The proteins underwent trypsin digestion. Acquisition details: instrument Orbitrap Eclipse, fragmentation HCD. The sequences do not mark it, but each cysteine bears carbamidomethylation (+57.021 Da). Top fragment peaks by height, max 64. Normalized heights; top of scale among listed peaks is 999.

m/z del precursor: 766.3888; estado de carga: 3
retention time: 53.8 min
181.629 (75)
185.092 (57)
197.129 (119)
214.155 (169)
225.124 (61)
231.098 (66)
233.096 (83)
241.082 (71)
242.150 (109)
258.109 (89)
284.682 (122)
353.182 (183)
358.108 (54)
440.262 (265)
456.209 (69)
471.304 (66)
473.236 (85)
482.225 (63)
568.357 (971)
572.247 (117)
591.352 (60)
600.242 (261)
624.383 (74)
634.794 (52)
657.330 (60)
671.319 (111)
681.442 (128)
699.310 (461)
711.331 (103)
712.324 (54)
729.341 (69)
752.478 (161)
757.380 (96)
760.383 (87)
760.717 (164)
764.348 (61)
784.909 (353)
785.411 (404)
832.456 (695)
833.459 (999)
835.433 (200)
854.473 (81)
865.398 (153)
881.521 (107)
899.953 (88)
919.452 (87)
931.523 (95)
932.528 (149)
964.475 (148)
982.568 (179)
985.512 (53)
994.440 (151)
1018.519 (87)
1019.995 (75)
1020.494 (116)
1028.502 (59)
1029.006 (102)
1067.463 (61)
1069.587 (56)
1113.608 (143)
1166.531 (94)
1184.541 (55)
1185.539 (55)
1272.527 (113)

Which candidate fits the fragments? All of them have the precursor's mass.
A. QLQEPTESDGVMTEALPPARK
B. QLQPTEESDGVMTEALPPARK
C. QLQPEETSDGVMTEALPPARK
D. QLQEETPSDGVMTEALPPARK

D.

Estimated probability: 99%
Ion assignments:
185.092: PS internal
214.155: a2
225.124: b2-17
231.098: ET internal
233.096: MT internal
242.150: b2
258.109: QE internal
284.682: y5^2
353.182: b3-17
456.209: PSDGV internal
471.304: y4
482.225: b4-17
568.357: y5
681.442: y6
711.331: b6-18
729.341: b6
752.478: y7
760.383: precursor-18^3
760.717: precursor-17^3
784.909: y15^2
785.411: y15^2 isotope
835.433: y16^2
881.521: y8
899.953: y17^2
964.475: y18^2
982.568: y9
1019.995: y19-17^2
1020.494: y19-17^2 isotope
1028.502: y19^2
1029.006: y19^2 isotope
1067.463: b10-18
1113.608: y10
1166.531: b11-18
1184.541: b11
1185.539: b11 isotope
Another precursor seems to contribute: FADEHVPGSPFTVK, 2+, precursor 765.89. Ions: y5 591.352, b5 600.242, b6 699.310, y8 832.456, y9 931.523